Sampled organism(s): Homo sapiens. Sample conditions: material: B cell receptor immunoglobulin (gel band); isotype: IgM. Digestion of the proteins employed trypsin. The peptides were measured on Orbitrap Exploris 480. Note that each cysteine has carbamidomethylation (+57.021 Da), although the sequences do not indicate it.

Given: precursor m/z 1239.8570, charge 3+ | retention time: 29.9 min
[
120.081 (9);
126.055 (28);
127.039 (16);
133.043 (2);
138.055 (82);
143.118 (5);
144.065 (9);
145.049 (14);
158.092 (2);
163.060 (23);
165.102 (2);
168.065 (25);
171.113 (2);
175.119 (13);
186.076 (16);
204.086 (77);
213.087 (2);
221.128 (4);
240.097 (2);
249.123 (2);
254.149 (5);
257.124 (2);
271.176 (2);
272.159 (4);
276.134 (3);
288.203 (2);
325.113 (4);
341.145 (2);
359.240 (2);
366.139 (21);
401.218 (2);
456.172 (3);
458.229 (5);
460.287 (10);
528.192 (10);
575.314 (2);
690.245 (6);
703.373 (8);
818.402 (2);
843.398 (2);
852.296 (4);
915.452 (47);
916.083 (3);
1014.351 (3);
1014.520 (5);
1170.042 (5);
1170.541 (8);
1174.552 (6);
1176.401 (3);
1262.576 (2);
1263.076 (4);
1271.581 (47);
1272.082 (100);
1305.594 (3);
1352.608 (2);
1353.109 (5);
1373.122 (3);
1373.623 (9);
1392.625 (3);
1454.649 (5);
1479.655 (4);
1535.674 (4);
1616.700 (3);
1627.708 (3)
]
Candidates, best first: {"GLTFQQN[+1378.4757]ASSMCVPDQDTAIR": "fairly high"}
Modifications: an N-glycan of composition HexNAc2Hex6 on N7 | Precursor mass error: +1.4 ppm | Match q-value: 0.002 | Order not shown by the fragments: G1-L2, F4-A8
Fragment matches: 120.081 = imm(F); 133.043 = imm(C(cam)); 138.055 = ox HexNAc fragment; 143.118 = a2+; 144.065 = ox HexNAc fragment; 158.092 = y1-NH3+; 168.065 = ox HexNAc-2H2O; 171.113 = b2+; 175.119 = y1+; 186.076 = ox HexNAc-H2O; 204.086 = ox HexNAc; 213.087 = internal-PD; 221.128 = internal-TF-CO; 249.123 = internal-TF; 254.149 = b3-H2O+; 257.124 = internal-QQ; 271.176 = y2-NH3+; 272.159 = b3+; 276.134 = internal-FQ; 288.203 = y2+; 341.145 = internal-PDQ; 359.240 = y3+; 366.139 = ox HexHexNAc; 401.218 = b4-H2O+; 456.172 = internal-PDQD; 458.229 = y8++; 460.287 = y4+; 528.192 = ox Hex2HexNAc; 575.314 = y5+; 703.373 = y6+; 818.402 = y7+; 843.398 = b8-NH3+; 915.452 = y8+; 1014.520 = y9+; 1170.042 = Y0++; 1170.541 = Y0++ M+1; 1174.552 = y10+; 1271.581 = Y1++; 1272.082 = Y1++ M+1; 1305.594 = y11+; 1373.122 = Y2++; 1373.623 = Y2++ M+1; 1392.625 = y12+; 1479.655 = y13+